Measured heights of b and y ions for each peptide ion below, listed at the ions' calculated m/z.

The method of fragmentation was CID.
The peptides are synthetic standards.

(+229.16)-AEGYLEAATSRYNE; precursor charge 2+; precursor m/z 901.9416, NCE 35
301.207(0.13) (b1)
425.167(0.01) (y3)
430.250(0.27) (b2)
487.271(0.12) (b3)
581.268(0.04) (y4)
650.335(0.45) (b4)
658.810(0.06) (y11 2+)
668.300(0.09) (y5)
687.320(0.11) (y12 2+)
689.862(0.27) (b11 2+)
751.842(0.05) (y13 2+)
763.419(0.31) (b5)
769.348(0.18) (y6)
771.393(0.16) (b12 2+)
828.415(1.00) (b13 2+)
840.385(0.17) (y7)
892.461(0.47) (b6)
911.422(0.32) (y8)
963.498(0.23) (b7)
1034.536(0.24) (b8)
1040.464(0.19) (y9)
1135.583(0.11) (b9)
1153.548(0.21) (y10)
1222.615(0.02) (b10)
1316.612(0.06) (y11)
1373.633(0.34) (y12)
1378.716(0.01) (b11)
1502.676(0.14) (y13)

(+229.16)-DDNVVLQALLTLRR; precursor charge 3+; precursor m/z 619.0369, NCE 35
175.119(0.03) (y1)
273.180(0.02) (y4 2+)
329.722(0.01) (y5 2+)
331.220(0.01) (y2)
345.197(0.04) (b1)
421.782(0.03) (y7 2+)
444.304(0.04) (y3)
460.224(0.16) (b2)
485.811(0.04) (y8 2+)
545.352(0.09) (y4)
574.267(0.11) (b3)
591.888(0.05) (y10 2+)
641.422(0.16) (y11 2+)
658.436(0.07) (y5)
673.335(0.35) (b4)
698.443(0.35) (y12 2+)
755.957(0.16) (y13 2+)
771.520(0.08) (y6)
772.404(0.49) (b5)
840.996(1.00) (b13 2+)
842.557(0.19) (y7)
885.488(0.13) (b6)
970.616(0.02) (y8)
1013.547(0.03) (b7)
1084.584(0.06) (b8)
1197.668(0.02) (b9)
1310.752(0.01) (b10)

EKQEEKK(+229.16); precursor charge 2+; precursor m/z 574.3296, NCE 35
258.145(0.11) (b2)
376.276(0.59) (y1)
386.203(0.01) (b3)
445.761(0.42) (y5 2+)
504.371(0.73) (y2)
509.808(0.02) (y6 2+)
515.246(0.16) (b4)
633.413(1.00) (y3)
644.289(0.19) (b5)
772.384(0.16) (b6)
890.514(0.14) (y5)

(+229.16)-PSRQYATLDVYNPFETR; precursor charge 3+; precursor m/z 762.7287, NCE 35
276.167(0.09) (y2)
325.169(0.02) (y5 2+)
327.223(0.01) (b1)
349.711(0.01) (b4 2+)
405.209(0.02) (y3)
414.255(0.02) (b2)
431.243(0.03) (b5 2+)
463.722(0.01) (y7 2+)
466.761(0.06) (b6 2+)
513.256(0.04) (y8 2+)
517.285(0.12) (b7 2+)
552.278(0.04) (y4)
570.356(0.03) (b3)
573.827(0.11) (b8 2+)
627.312(0.02) (y10 2+)
631.341(1.00) (b9 2+)
649.330(0.22) (y5)
677.836(0.03) (y11 2+)
680.875(0.32) (b10 2+)
698.415(0.05) (b4)
713.354(0.04) (y12 2+)
819.428(0.38) (b12 2+)
861.478(0.03) (b5)
867.954(0.02) (b13 2+)
926.437(0.24) (y7)
932.515(0.04) (b6)
936.966(0.03) (y15 2+)
941.488(0.07) (b14 2+)
980.482(0.02) (y16 2+)
1006.010(0.33) (b15 2+)
1025.505(0.33) (y8)
1033.563(0.04) (b7)
1056.534(0.09) (b16 2+)
1140.532(0.09) (y9)
1146.647(0.02) (b8)
1253.616(0.03) (y10)
1261.674(0.04) (b9)
1354.664(0.02) (y11)
1360.742(0.02) (b10)
1523.806(0.02) (b11)
1637.849(0.02) (b12)

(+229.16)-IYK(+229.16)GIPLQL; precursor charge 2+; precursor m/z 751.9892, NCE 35
260.160(0.04) (y2)
343.254(0.06) (b1)
373.245(0.01) (y3)
460.802(0.20) (b4 2+)
470.297(0.24) (y4)
506.318(0.03) (b2)
517.344(0.74) (b5 2+)
565.871(0.07) (b6 2+)
583.381(0.01) (y5)
622.413(0.39) (b7 2+)
686.442(1.00) (b8 2+)
863.576(0.06) (b3)
920.597(0.15) (b4)
997.661(0.04) (y7)
1033.681(0.82) (b5)
1160.724(0.11) (y8)
1243.818(0.05) (b7)

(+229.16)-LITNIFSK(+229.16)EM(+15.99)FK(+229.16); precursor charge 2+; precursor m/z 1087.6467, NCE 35
343.254(0.25) (b1)
376.276(0.40) (y1)
456.338(0.46) (b2)
523.344(0.33) (y2)
557.386(0.30) (b3)
622.360(0.04) (y6 2+)
670.380(0.32) (y3)
671.429(0.70) (b4)
688.439(0.11) (b8 2+)
695.894(0.04) (y7 2+)
752.436(0.25) (y8 2+)
784.513(0.81) (b5)
799.422(0.28) (y4)
809.457(0.19) (y9 2+)
826.478(0.05) (b10 2+)
859.981(0.18) (y10 2+)
900.013(0.25) (b11 2+)
916.523(0.42) (y11 2+)
931.581(0.68) (b6)
1018.613(0.23) (b7)
1156.680(0.25) (y5)
1243.712(0.44) (y6)
1375.871(0.40) (b8)
1390.781(0.70) (y7)
1503.865(0.23) (y8)
1504.914(1.00) (b9)
1617.907(0.28) (y9)
1651.949(0.14) (b10)
1718.955(0.35) (y10)
1799.018(0.32) (b11)
1832.039(0.21) (y11)

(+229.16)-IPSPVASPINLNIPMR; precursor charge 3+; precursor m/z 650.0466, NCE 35
343.254(0.11) (b1)
403.212(1.00) (y3)
429.237(0.03) (y7 2+)
440.307(0.06) (b2)
485.779(0.03) (y8 2+)
516.296(0.17) (y4)
527.339(0.29) (b3)
534.305(0.60) (y9 2+)
577.821(0.26) (y10 2+)
613.340(0.23) (y11 2+)
624.392(0.17) (b4)
630.339(0.54) (y5)
711.400(0.03) (y13 2+)
723.460(0.29) (b5)
743.423(0.09) (y6)
754.916(0.06) (y14 2+)
794.497(0.23) (b6)
803.443(0.09) (y15 2+)
857.466(0.14) (y7)
881.529(0.43) (b7)
970.550(0.09) (y8)
1067.603(0.23) (y9)
1091.666(0.03) (b9)
1154.635(0.03) (y10)

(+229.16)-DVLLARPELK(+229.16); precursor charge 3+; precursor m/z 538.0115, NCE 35
188.642(0.01) (y1 2+)
345.197(0.19) (b1)
358.231(0.18) (y4 2+)
376.276(0.25) (y1)
436.282(0.01) (y5 2+)
444.266(0.12) (b2)
449.290(1.00) (b6 2+)
471.800(0.04) (y6 2+)
489.360(0.42) (y2)
497.816(0.05) (b7 2+)
528.342(0.12) (y7 2+)
557.350(0.21) (b3)
562.337(0.44) (b8 2+)
584.884(0.17) (y8 2+)
618.402(0.13) (y3)
634.419(0.53) (y9 2+)
670.434(0.27) (b4)
715.455(0.74) (y4)
741.471(0.18) (b5)
897.572(0.01) (b6)